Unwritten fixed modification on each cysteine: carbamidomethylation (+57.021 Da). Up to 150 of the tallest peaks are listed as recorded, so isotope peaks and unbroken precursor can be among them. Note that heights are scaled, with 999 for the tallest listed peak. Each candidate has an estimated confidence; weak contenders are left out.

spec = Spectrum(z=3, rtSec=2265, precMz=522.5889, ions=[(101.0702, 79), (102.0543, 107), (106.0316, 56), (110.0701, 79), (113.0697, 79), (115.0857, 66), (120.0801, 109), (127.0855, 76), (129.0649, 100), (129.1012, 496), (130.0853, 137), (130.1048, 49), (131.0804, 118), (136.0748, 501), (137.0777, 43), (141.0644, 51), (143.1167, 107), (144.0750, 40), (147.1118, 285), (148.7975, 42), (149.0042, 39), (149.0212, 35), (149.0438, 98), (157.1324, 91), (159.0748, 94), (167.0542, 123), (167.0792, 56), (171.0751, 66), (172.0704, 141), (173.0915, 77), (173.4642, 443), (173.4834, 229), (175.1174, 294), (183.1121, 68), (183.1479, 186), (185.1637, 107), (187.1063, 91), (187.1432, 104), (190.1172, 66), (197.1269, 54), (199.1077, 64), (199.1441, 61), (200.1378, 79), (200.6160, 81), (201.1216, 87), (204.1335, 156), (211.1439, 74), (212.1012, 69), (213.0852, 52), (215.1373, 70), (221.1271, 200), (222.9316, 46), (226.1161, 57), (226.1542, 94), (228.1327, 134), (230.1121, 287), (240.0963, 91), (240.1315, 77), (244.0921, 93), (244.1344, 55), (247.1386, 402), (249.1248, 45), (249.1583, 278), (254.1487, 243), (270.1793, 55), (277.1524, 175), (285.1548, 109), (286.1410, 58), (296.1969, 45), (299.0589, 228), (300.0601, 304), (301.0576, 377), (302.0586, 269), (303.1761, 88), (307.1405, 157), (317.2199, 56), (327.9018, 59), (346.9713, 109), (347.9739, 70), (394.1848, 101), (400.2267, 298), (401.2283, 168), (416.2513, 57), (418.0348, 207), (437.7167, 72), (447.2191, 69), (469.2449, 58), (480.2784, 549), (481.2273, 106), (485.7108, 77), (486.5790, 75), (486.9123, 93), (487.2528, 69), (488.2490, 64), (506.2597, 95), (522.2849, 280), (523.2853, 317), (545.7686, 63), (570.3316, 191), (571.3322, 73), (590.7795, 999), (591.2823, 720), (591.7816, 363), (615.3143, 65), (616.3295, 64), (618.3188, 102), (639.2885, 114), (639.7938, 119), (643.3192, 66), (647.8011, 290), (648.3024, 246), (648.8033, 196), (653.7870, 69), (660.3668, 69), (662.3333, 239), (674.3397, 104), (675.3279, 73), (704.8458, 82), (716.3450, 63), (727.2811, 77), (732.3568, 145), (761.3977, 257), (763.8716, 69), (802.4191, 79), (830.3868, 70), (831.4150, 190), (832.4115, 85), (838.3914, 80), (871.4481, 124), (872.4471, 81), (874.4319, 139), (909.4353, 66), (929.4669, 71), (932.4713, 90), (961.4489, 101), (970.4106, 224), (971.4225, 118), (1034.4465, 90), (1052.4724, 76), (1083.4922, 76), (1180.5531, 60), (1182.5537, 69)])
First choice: GTINPISRPCYCK
Certainty: near certain
Formula: C66H108N20O20S2; Error: -2.6 ppm; Matched intensity: 30%; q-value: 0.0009; Source protein: Basement membrane-specific heparan sulfate proteoglycan core-like protein (ROHU_029862, A0A498LVR7); Order not shown by the fragments: G1-T2, S7-R8, P9-Y11
Peaks accounted for: y1-H2O = 129.10; y1-NH3 = 130.09; y1-H2O isotope = 130.10; a2 = 131.08; imm Y = 136.07; imm Y isotope = 137.08; b2-H2O = 141.06; y1 = 147.11; b2 = 159.07; b3-H2O = 254.15; y2 = 307.14; y7 2+ = 485.71; y9 2+ = 590.78; y9 2+ isotope = 591.28; y9 2+ 2nd isotope = 591.78; y10-NH3 2+ = 639.29; y10-NH3 2+ isotope = 639.79; y10 2+ = 647.80; y10 2+ isotope = 648.30; y10 2+ 2nd isotope = 648.80; y5 = 727.28; y7 = 970.41; y7 isotope = 971.42; y8 = 1083.49; y9 = 1180.55

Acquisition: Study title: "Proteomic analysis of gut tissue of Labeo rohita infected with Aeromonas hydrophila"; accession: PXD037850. In terms of species, the sample is from Labeo rohita. Recorded for this sample: material: intestine tissue; treatment: vehicle (PBS injection); time: 48 hours post infection. Digestion: trypsin. Instrument: Orbitrap Fusion; fragmentation: HCD.